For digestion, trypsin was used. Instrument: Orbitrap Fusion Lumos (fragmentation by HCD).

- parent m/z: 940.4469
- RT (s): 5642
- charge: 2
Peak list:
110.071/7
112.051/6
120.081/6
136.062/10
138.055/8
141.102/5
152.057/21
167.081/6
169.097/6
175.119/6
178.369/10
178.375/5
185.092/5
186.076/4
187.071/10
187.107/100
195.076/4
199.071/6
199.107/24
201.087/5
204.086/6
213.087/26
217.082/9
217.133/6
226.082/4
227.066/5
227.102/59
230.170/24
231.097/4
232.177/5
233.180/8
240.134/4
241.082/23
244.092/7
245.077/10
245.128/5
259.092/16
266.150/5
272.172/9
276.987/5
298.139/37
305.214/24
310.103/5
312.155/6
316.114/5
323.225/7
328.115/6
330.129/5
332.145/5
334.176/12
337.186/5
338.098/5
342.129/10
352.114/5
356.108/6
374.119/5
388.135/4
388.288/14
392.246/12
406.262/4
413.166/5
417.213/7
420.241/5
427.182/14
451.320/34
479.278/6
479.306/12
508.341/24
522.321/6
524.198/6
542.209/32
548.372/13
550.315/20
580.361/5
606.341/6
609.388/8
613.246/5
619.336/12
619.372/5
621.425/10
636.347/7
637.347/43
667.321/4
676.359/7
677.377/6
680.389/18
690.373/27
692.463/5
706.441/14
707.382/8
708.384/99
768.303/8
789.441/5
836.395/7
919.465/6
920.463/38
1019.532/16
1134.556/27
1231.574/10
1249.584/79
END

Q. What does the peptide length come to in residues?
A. It contains 16 residues.

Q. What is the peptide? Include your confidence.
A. (tmtpro)-SSASAPDVDDPEAFPA - 99%

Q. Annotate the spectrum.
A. imm F (120.081) | y2-H2O (169.097) | y2 (187.107) | int. PEA (298.139) | intact tag (305.214) | int. PDV (312.155) | int. DDP (328.115) | int. DVD (330.129) | y3 (334.176) | int. DPE (342.129) | b1 (392.246) | int. DPEA (413.166) | int. PDVD (427.182) | b2 (479.278) | a3 (522.321) | int. PDVDD (542.209) | b3 (550.315) | b4-H2O (619.336) | b4 (637.347) | a5 (680.389) | b5-H2O (690.373) | b5 (708.384) | b7 (920.463) | b8 (1019.532) | b9 (1134.556) | b10-H2O (1231.574) | b10 (1249.584)

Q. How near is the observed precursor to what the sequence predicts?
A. Theoretical m/z = 940.4477, thus error = -0.8 ppm.

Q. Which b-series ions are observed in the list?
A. b1, b2, b3, b4, b5, b7, b8, b9 and b10.

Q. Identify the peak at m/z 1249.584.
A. It is b10 at m/z 1249.584: the first 10 residues (SSASAPDVDD), charge 1+.

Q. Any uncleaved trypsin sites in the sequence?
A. No, none.